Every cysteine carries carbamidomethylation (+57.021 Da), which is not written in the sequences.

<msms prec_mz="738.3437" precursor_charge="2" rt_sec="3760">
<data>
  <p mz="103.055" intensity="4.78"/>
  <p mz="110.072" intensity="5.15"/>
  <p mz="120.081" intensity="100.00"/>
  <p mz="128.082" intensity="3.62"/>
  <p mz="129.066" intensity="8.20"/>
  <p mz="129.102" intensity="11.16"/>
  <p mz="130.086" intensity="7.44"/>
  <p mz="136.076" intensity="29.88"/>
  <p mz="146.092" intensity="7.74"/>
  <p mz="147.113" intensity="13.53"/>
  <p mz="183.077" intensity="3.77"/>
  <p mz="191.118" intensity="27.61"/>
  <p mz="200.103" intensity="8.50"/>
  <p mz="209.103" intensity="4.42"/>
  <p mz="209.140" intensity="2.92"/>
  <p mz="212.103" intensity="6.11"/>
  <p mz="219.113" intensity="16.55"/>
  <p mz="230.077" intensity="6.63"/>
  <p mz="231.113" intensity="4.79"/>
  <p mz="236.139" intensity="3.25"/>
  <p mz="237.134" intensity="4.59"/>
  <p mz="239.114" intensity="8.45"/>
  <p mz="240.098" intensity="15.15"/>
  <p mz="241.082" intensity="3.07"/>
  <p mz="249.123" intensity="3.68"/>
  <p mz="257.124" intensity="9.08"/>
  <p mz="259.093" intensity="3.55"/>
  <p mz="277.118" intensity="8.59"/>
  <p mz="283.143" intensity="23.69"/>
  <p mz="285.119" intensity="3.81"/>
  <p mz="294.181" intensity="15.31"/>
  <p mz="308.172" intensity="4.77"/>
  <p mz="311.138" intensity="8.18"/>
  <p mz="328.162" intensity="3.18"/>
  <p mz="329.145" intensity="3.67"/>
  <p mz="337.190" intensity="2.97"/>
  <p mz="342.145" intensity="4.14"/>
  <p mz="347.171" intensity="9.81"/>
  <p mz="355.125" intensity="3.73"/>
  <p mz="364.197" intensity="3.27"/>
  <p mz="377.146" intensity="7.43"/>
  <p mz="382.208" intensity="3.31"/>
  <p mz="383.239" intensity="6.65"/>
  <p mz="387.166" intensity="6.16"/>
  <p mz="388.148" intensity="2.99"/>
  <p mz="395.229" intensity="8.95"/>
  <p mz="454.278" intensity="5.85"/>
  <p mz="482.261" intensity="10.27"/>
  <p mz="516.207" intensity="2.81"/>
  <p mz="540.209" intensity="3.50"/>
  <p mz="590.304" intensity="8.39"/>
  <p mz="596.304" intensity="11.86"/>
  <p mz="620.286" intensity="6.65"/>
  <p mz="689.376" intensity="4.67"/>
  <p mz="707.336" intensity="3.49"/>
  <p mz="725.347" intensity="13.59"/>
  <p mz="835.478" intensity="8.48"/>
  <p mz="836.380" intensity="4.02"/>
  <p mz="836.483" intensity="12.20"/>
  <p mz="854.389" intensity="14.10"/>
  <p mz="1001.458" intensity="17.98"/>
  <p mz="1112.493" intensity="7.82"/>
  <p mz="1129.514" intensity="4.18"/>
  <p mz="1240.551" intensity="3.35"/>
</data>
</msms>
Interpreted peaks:
- y1 +K, 147.11
- y2 +F, 294.18
- y3 +T, 395.23
- y4 +S, 482.26
- y5 +N, 596.30
- y6 +E, 725.35
- y7 +E, 854.39
- y8 +F, 1001.46
- y9 +Q, 1129.51
- b2 +FA, 219.11
- b3 +Q, 347.17
- y1-H2O, 129.10
- y1-NH3, 130.09
- y6-H2O, 707.34
- y7-H2O, 836.38
- y9-NH3, 1112.49
- y10-NH3, 1240.55
- y10-H2O^2+, 620.29
- a2, 191.12
- internal AQ, 200.10
- internal TF-H2O, 231.11
- internal EE-H2O, 241.08
- internal TF, 249.12
- internal QQ, 257.12
- internal EE, 259.09
- internal FE, 277.12
- internal AQQ, 328.16
- F immonium, 120.08
Candidate peptides:
#1 FAQQFEENSTFK	near certain
Modifications: none; Elemental formula: C67H94N16O22; Precursor error: -0.0 ppm; Matched intensity: 59%; Cleavages seen: 10 of 11; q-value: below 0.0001; Protein: Probable tRNA sulfurtransferase (thiI, Q931P5); Protein positions: 96-107; Species: Staphylococcus aureus
Apparently also in the isolation window: YFNDVPNAVAHVK [z=2] - b2 311.14, y3 383.24, y4 454.28, b4 540.21, y8 835.48

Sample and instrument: The sample under study is from Staphylococcus aureus. Recorded for this sample: strain: SA191REV (sequence type 239); material: cells; medium: LB. Digestion of the proteins employed trypsin. Instrument | Q Exactive HF.